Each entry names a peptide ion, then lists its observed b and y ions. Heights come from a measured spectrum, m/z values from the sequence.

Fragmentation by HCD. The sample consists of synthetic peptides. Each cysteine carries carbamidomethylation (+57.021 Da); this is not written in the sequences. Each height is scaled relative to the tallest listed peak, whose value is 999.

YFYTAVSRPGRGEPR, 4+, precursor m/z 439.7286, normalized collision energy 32
175.119 70 y1
272.172 350 y2
311.139 60 b2
370.876 10 y10 3+
384.709 30 y7 2+
394.555 50 y11 3+
428.237 250 y12 3+
458.236 20 y4
482.592 999 y13 3+
506.276 70 y9 2+
531.615 480 y14 3+
555.810 30 y10 2+
591.329 90 y11 2+
641.852 140 y12 2+
723.384 30 y13 2+

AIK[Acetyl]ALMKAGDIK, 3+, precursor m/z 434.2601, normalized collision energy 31
147.113 609 y1
185.128 200 b2
260.197 999 y2
355.234 659 b3
381.713 30 y7 2+
426.271 100 b4
432.245 120 y4
473.773 160 y9 2+
503.282 250 y5
539.355 30 b5
558.826 719 y10 2+
615.368 100 y11 2+
631.377 270 y6
762.418 270 y7
875.502 340 y8
946.539 260 y9

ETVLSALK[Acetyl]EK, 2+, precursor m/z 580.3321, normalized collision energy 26
147.113 20 y1
231.098 110 b2
276.155 40 y2
330.166 160 b3
415.753 70 y7 2+
443.250 40 b4
446.261 130 y3
465.287 30 y8 2+
530.282 10 b5
559.345 170 y4
630.382 310 y5
717.414 999 y6
830.498 490 y7
929.567 190 y8

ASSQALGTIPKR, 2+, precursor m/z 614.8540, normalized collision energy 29
159.076 140 b2
175.119 100 y1
246.108 70 b3
374.167 70 b4
400.267 460 y3
445.204 250 b5
492.303 90 y9 2+
513.351 90 y4
535.819 330 y10 2+
558.288 120 b6
671.420 999 y6
784.504 689 y7
855.541 549 y8
926.494 70 b10
983.600 60 y9
1070.632 110 y10

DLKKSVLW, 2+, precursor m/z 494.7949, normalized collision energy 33
205.097 999 y1
229.118 90 b2
318.181 280 y2
357.213 40 b3
380.739 80 y6 2+
392.750 50 b7 2+
437.281 320 y7 2+
485.308 90 b4
572.340 80 b5
632.377 180 y5
671.409 220 b6
760.472 370 y6
784.493 450 b7

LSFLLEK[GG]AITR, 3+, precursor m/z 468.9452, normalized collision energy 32
175.119 180 y1
201.123 300 b2
276.167 360 y2
348.192 460 b3
351.716 140 y5 2+
389.251 490 y3
416.238 100 y6 2+
460.288 899 y4
461.276 240 b4
472.780 340 y7 2+
473.274 130 b7 2+
529.322 200 y8 2+
602.856 60 y9 2+
646.372 60 y10 2+
702.426 619 y5
831.468 939 y6
944.552 999 y7
945.540 430 b7
1057.636 270 y8

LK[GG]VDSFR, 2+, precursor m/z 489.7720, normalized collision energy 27
175.119 30 y1
322.187 20 y2
356.229 140 b2
409.219 150 y3
433.230 260 y6 2+
455.298 60 b3
524.246 240 y4
570.325 30 b4
623.315 999 y5
865.453 170 y6

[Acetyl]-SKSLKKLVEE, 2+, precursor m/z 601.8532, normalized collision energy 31
148.060 280 y1
258.145 150 b2
277.103 390 y2
345.177 260 b3
357.729 60 b6 2+
376.171 120 y3
414.271 160 b7 2+
458.261 150 b4
463.805 679 b8 2+
473.284 160 y8 2+
489.255 40 y4
528.327 999 b9 2+
537.332 619 y9 2+
586.356 210 b5
617.350 350 y5
714.451 170 b6
745.445 350 y6
827.535 280 b7
858.529 220 y7
926.603 559 b8
945.562 470 y8
1055.646 70 b9
1073.656 20 y9